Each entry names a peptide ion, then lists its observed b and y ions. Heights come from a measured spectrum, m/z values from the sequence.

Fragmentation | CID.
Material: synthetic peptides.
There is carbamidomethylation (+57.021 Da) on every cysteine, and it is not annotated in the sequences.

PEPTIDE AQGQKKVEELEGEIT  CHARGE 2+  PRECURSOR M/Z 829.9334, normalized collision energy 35
233.150	1 y2+
257.124	1 b3+
362.192	1 y3+
385.183	2 b4+
419.214	1 y4+
435.246	1 b8++
499.767	1 b9++
513.278	2 b5+
548.256	3 y5+
556.309	3 b10++
573.798	1 y10++
620.830	11 b11++
637.846	1 y11++
641.373	5 b6+
649.341	6 b12++
661.340	3 y6+
701.875	1 y12++
713.862	55 b13++
730.386	7 y13++
740.441	8 b7+
770.404	100 b14++
790.383	2 y7+
794.415	1 y14++
869.484	10 b8+
919.425	1 y8+
998.527	9 b9+
1018.494	1 y9+
1111.611	14 b10+
1146.589	4 y10+
1240.653	8 b11+
1274.684	2 y11+
1297.675	2 b12+
1402.742	1 y12+
1426.717	2 b13+
1459.764	1 y13+
1539.801	1 b14+

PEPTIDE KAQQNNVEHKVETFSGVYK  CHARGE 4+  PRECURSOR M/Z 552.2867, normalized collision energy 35
200.139	4 b2+
205.126	1 y3++
277.153	5 y5++
285.653	3 b5++
310.176	14 y2+
328.198	6 b3+
342.675	23 b6++
350.509	4 b9+++
350.687	4 y6++
392.209	14 b7++
393.207	2 b10+++
401.211	3 y7++
409.245	5 y3+
426.230	4 b11+++
432.231	9 y11+++
456.257	6 b4+
466.266	22 y4+
469.244	1 b12+++
475.245	7 y12+++
502.927	13 b13+++
508.268	15 y13+++
515.266	7 y9++
525.260	21 b9++
546.282	23 y14+++
553.298	1 y5+
570.299	9 b5+
579.314	11 y10++
580.960	11 b15+++
584.297	7 y15+++
589.307	12 b10++
626.983	17 y16+++
632.990	10 b17+++
638.841	20 b11++
647.843	50 y11++
669.669	13 y17+++
684.342	33 b6+
687.345	15 b18+++
693.348	66 y18+++
700.366	22 y6+
703.363	51 b12++
712.364	100 y12++
753.887	7 b13++
761.899	35 y13++
783.411	6 b7+
801.414	14 y7+
818.920	13 y14++
827.421	7 b14++
870.937	1 b15++
875.942	4 y15++
899.448	5 b16++
912.453	5 b8+
930.457	9 y8+
939.971	3 y16++
948.982	8 b17++
1029.525	8 y9+
1030.513	3 b18++
1039.519	1 y18++
1049.512	1 b9+
1157.620	3 y10+
1294.679	1 y11+
1423.722	1 y12+

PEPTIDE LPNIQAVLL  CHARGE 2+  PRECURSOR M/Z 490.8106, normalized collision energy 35
211.144	1 b2+
245.186	57 y2+
325.187	1 b3+
344.254	5 y3+
415.292	14 y4+
438.271	9 b4+
543.350	7 y5+
566.330	15 b5+
637.367	7 b6+
656.434	1 y6+
736.435	100 b7+
770.477	1 y7+
849.519	87 b8+
867.530	1 y8+

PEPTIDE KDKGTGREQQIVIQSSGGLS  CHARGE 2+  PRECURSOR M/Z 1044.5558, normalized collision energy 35
333.177	1 y4+
372.224	2 b3+
420.209	1 y5+
429.246	1 b4+
507.241	3 y6+
530.293	3 b5+
564.791	1 b10++
587.315	1 b6+
621.333	2 b11++
635.299	9 y7+
670.868	5 b12++
727.410	7 b13++
743.416	5 b7+
748.384	12 y8+
751.402	1 y14++
791.439	22 b14++
830.437	2 y16++
834.955	9 b15++
847.452	4 y9+
858.947	2 y17++
872.458	8 b8+
878.471	18 b16++
906.982	13 b17++
922.995	82 y18++
935.492	16 b18++
960.536	8 y10+
980.508	18 y19++
992.035	100 b19++
1000.517	11 b9+
1088.595	1 y11+
1128.576	13 b10+
1216.653	2 y12+
1241.660	26 b11+
1340.728	42 b12+
1345.696	1 y13+
1453.812	40 b13+
1501.797	2 y14+
1558.818	4 y15+
1581.871	14 b14+
1659.866	2 y16+
1668.903	1 b15+
1716.887	7 y17+
1755.935	1 b16+
1812.956	1 b17+
1844.982	1 y18+
1869.978	1 b18+
1960.009	1 y19+

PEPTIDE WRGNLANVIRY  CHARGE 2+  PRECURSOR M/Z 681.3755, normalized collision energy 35
314.172	1 b5++
338.182	4 y2+
343.188	4 b2+
368.211	1 y6++
400.209	1 b3+
451.266	2 y3+
456.246	3 b8++
510.285	2 y9++
514.252	2 b4+
550.335	4 y4+
588.336	100 y10++
590.839	66 b10++
627.336	3 b5+
664.378	22 y5+
698.373	2 b6+
735.415	6 y6+
812.416	5 b7+
848.499	4 y7+
911.485	8 b8+
962.542	2 y8+
1019.563	18 y9+
1024.569	8 b9+
1175.664	3 y10+
1180.670	4 b10+

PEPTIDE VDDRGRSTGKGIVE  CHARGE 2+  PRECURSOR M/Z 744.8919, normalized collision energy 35
247.129	1 y2+
330.130	1 b3+
352.203	1 y7++
360.213	1 y3+
417.234	1 y4+
444.220	1 b8++
472.731	1 b9++
473.769	1 y9++
486.231	1 b4+
502.280	1 y10++
536.778	3 b10++
543.252	1 b5+
545.329	1 y5+
565.289	2 b11++
580.331	28 y11++
602.351	1 y6+
621.831	3 b12++
637.844	100 y12++
671.365	10 b13++
695.358	2 y13++
699.353	2 b6+
703.398	1 y7+
786.385	1 b7+
790.430	1 y8+
887.433	1 b8+
944.454	1 b9+
946.532	1 y9+
1003.553	2 y10+
1072.549	1 b10+
1129.571	1 b11+
1159.654	1 y11+
1242.655	1 b12+
1341.723	1 b13+

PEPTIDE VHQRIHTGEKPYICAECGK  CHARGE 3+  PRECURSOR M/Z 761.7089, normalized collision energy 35
237.135	5 b2+
261.151	2 b4++
364.165	13 y3+
365.193	4 b3+
386.222	4 b6++
419.183	3 y7++
436.746	4 b7++
465.257	4 b8++
493.208	5 y4+
521.294	12 b4+
529.778	23 b9++
549.241	18 y9++
564.245	6 y5+
593.826	71 b10++
613.289	11 y10++
634.378	11 b5+
642.352	6 b11++
706.321	16 y12++
723.884	37 b12++
724.275	37 y6+
756.845	1 y13++
771.437	17 b6+
780.426	8 b13++
825.374	3 y14++
837.359	14 y7+
860.441	5 b14++
872.485	7 b7+
881.916	2 y15++
929.506	3 b8+
959.967	6 y16++
960.481	35 b16++
1000.423	15 y8+
1040.496	11 b17++
1058.549	20 b9+
1069.007	8 b18++
1092.526	4 y18++
1097.475	100 y9+
1186.644	18 b10+
1225.570	2 y10+
1283.697	1 b11+
1354.613	1 y11+
1411.634	1 y12+
1512.682	1 y13+
1649.741	1 y14+

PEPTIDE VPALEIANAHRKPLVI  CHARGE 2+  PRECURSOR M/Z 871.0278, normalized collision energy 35
268.166	1 b3+
344.254	1 y3+
381.250	1 b4+
441.307	7 y4+
467.303	1 y8++
510.292	5 b5+
524.325	4 y9++
569.402	7 y5+
586.830	3 b11++
616.385	2 y11++
623.376	5 b6+
650.878	6 b12++
680.907	1 y12++
694.413	2 b7+
699.404	2 b13++
725.503	18 y6+
737.449	7 y13++
755.946	28 b14++
772.967	10 y14++
805.480	100 b15++
808.456	4 b8+
821.494	15 y15++
862.562	29 y7+
879.493	2 b9+
933.599	6 y8+
1016.552	10 b10+
1047.642	8 y9+
1118.679	14 y10+
1172.653	15 b11+
1231.763	7 y11+
1300.748	24 b12+
1360.806	2 y12+
1397.801	1 b13+
1473.890	1 y13+
1510.885	1 b14+
1544.927	1 y14+
1609.954	1 b15+